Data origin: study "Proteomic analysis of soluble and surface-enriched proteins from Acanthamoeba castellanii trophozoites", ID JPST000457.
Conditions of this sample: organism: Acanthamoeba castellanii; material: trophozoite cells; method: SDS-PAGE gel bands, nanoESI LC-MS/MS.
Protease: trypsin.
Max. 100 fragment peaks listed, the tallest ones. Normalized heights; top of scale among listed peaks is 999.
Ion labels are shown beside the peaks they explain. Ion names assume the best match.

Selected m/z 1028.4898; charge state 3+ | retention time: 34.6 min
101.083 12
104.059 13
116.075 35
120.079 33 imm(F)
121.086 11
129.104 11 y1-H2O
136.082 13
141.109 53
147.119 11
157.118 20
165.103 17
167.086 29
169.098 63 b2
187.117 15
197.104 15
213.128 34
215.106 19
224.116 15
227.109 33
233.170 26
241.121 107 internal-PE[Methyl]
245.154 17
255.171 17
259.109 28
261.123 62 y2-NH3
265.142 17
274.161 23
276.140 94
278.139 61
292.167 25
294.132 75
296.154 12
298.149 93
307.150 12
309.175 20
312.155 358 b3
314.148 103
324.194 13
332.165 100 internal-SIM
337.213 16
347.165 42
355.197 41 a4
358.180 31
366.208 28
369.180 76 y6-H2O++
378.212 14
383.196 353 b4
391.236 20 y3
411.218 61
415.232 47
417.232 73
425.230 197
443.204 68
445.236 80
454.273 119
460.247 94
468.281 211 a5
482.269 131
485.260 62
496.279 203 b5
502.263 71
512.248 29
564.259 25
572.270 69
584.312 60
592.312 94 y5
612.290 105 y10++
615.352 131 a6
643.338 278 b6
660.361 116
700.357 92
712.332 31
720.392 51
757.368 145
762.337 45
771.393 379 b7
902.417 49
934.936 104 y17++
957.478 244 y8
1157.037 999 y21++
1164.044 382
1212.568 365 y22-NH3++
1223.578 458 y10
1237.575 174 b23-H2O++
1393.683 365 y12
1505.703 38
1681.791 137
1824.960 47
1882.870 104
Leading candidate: APE[Methyl]ALFQPSFLGMESAGIHETTYNSIMK [0.40]; else something unlisted [0.60]
Precursor neutral mass: 3082.448 Da